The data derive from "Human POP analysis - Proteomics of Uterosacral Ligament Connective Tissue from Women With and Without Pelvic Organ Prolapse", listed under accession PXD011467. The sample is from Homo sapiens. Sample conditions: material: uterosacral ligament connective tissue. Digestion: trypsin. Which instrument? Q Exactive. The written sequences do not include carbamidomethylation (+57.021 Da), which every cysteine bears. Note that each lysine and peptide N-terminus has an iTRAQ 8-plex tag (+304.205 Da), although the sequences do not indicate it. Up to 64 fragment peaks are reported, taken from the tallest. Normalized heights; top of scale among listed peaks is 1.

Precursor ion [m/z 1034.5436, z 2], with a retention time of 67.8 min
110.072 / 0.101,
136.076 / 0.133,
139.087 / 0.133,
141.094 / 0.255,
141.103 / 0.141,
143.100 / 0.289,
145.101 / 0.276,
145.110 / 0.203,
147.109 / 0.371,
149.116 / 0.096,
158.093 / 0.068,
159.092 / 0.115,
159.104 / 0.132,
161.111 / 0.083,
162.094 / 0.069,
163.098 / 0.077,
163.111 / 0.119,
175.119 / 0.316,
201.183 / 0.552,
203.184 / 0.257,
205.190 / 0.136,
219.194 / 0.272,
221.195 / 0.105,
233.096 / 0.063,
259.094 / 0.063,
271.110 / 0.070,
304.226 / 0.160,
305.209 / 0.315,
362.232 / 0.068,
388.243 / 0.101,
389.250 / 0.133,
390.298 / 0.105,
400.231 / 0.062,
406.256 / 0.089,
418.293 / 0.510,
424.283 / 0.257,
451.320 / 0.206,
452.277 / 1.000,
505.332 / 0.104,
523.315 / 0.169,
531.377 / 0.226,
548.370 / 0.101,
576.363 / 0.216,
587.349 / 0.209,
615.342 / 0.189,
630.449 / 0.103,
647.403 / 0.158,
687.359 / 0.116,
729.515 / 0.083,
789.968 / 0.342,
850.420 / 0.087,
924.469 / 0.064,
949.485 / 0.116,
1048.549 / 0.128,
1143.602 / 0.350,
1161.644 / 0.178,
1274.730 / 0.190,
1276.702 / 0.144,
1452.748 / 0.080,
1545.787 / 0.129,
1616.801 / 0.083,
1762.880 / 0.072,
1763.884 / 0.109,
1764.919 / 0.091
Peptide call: FAPGDFQGFALVNPQR, 60%; FYPPDPAQLTEDITR with an M+1 precursor, 10%
More than one sequence is compatible with the scan.
Fragment assignments for the leading candidate: y1-17 158.093; y1 175.119; y3 400.231; a1 424.283; b1 452.277; b2 523.315; y12-18^2+ 687.359; y11 1276.702; y14 1545.787; y15 1616.801